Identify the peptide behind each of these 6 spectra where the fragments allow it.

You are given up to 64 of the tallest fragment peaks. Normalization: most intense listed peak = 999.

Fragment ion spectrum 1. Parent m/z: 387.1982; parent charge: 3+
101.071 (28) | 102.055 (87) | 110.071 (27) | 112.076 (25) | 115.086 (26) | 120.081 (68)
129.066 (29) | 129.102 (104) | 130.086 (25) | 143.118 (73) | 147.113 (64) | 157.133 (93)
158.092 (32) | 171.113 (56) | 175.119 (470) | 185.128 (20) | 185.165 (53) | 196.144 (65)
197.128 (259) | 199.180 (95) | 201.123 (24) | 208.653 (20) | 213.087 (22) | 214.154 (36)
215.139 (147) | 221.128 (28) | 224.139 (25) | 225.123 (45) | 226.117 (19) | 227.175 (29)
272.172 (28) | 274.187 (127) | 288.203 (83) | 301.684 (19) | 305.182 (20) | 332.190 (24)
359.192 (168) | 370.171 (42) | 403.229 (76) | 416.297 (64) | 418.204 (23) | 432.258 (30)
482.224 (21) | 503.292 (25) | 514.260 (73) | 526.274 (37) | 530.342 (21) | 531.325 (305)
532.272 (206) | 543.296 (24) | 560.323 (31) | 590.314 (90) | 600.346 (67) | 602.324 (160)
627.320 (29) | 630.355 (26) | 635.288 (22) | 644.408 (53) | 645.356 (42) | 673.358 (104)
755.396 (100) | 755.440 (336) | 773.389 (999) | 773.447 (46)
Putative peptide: no reliable match

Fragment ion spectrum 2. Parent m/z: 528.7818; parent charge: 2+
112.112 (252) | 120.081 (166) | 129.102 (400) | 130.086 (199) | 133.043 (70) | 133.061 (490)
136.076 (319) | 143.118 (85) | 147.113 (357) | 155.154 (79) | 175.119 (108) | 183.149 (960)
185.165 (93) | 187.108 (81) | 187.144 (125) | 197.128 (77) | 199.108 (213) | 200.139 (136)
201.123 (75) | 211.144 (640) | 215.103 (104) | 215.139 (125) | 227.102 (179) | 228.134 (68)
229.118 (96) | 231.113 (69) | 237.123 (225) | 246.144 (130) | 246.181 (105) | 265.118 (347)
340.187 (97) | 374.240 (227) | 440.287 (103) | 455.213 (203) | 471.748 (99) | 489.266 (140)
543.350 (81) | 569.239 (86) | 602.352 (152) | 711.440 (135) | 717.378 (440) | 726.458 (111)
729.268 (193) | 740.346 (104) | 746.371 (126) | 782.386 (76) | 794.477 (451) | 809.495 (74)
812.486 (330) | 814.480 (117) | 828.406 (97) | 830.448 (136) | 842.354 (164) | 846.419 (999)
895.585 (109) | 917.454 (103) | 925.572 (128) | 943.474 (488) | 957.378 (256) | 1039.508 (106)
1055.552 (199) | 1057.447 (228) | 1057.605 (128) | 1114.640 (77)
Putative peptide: LPEVEGDIGK
ID confidence: 0.95
Residues the ladder does not order: V4-E5, G6-D7, I8-G9
Ions assigned:
ion	m/z
y_1	147.11
y_5	489.27
y_7	717.38
y_8	846.42
y_9	943.47
b_2	211.14
b_3	340.19
b_7	740.35
y_1-H2O	129.10
y_1-NH3	130.09
y_2-NH3	187.11
y_8-H2O	828.41
a_2	183.15
internal-PEVE	455.21

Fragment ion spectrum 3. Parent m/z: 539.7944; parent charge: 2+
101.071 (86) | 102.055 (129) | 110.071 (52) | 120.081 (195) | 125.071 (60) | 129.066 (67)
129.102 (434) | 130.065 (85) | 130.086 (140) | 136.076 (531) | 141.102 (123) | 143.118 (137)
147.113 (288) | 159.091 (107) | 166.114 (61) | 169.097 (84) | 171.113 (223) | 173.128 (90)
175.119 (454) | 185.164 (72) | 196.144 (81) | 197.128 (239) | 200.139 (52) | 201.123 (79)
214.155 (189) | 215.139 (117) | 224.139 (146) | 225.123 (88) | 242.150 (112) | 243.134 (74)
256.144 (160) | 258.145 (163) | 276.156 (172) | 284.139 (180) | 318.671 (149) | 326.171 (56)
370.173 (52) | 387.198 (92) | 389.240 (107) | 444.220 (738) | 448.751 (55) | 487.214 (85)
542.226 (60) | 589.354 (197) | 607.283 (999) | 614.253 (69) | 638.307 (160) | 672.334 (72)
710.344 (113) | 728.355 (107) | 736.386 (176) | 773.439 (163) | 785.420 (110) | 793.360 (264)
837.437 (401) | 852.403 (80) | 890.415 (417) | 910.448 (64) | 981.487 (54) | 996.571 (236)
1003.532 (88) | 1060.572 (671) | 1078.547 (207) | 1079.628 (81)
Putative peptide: LQTSM[+15.9949]LLEK
ID confidence: 0.65
Next best: QLTSM[+15.9949]LLEK [0.25]; another sequence or form [0.10]
Ions assigned, taking the likeliest candidate:
ion	m/z
y_1	147.11
y_2	276.16
y_3	389.24
y_6	736.39
y_7	837.44
b_2	242.15
y_1-H2O	129.10
y_1-NH3	130.09
y_2-H2O	258.15
y_7-CH4SO	773.44
b_2-H2O	224.14
b_2-NH3	225.12
b_3-NH3	326.17
b_6-H2O	672.33
b_7-H2O	785.42
a_2	214.16
immonium Q	101.07
immonium E	102.06

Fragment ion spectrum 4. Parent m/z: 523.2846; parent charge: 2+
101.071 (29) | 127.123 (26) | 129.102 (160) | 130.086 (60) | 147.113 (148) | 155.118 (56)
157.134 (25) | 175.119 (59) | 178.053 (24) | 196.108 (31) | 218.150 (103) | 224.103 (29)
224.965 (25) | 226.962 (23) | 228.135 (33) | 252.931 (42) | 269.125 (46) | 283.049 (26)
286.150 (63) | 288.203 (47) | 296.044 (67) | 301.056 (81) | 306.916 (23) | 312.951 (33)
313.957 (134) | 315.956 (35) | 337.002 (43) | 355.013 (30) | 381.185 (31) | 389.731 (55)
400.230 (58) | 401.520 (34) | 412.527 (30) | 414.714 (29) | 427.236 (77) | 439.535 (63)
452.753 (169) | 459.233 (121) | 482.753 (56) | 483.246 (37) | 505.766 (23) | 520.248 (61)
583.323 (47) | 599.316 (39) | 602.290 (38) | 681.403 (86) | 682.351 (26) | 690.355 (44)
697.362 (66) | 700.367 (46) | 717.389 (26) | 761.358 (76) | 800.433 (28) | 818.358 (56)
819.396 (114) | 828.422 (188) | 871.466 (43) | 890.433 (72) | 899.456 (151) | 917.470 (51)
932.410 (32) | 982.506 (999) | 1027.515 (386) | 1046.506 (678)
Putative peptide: no peptide assigned

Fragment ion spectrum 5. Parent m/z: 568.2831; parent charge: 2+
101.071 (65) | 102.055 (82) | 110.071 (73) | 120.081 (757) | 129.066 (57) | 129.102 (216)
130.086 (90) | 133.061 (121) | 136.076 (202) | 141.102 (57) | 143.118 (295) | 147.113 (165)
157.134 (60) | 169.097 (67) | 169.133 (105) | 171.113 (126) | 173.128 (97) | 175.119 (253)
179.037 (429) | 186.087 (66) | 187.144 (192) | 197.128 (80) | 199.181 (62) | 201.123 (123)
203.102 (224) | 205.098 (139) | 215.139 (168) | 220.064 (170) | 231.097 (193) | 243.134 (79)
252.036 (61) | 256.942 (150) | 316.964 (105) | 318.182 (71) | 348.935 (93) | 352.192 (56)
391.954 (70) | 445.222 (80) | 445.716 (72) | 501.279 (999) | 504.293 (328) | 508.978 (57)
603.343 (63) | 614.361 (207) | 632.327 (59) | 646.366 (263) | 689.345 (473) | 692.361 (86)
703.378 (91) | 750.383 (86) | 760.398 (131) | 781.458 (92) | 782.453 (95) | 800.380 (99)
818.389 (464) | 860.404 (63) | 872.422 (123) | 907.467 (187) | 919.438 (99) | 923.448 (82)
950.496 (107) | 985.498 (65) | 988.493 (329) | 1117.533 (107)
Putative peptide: FGIEGADEAVK
ID confidence: 0.90
Residues the ladder does not order: A6-V10
Ions assigned:
ion	m/z
y_1	147.11
y_6	632.33
y_7	689.35
y_8	818.39
y_10	988.49
b_2	205.10
b_3	318.18
y_1-H2O	129.10
y_1-NH3	130.09
y_8-H2O	800.38
immonium E	102.06
immonium F	120.08

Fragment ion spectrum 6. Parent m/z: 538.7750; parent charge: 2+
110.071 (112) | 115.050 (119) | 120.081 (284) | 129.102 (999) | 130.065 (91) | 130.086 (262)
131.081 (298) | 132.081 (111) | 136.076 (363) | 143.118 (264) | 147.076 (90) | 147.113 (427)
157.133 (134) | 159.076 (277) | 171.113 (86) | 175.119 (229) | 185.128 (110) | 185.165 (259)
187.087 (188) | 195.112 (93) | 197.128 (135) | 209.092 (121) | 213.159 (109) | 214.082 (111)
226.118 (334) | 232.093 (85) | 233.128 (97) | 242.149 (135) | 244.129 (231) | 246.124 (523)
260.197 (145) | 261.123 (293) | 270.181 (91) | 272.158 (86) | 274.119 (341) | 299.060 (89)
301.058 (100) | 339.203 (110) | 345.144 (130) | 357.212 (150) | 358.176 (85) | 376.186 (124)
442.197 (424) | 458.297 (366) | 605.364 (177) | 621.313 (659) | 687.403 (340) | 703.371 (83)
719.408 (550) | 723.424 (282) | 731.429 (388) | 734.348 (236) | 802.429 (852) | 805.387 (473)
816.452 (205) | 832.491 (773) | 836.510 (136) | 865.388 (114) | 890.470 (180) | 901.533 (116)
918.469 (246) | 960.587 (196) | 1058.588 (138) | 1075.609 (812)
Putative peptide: SALAYNFYK
ID confidence: 0.70
Next best: another sequence or form [0.30]
Ions assigned:
ion	m/z
y_1	147.11
y_5	734.35
y_6	805.39
y_7	918.47
b_2	159.08
b_3	272.16
y_1-H2O	129.10
y_1-NH3	130.09
a_2	131.08
immonium F	120.08
immonium Y	136.08

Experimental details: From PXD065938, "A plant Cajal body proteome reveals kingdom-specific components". Organism of origin: Nicotiana benthamiana. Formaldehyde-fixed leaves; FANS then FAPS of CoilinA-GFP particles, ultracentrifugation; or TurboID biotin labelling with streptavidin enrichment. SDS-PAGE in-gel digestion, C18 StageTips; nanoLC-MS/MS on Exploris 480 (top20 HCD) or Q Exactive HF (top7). The protease here was trypsin. Fragments with a clear isotope pattern were recalculated as singly charged ions.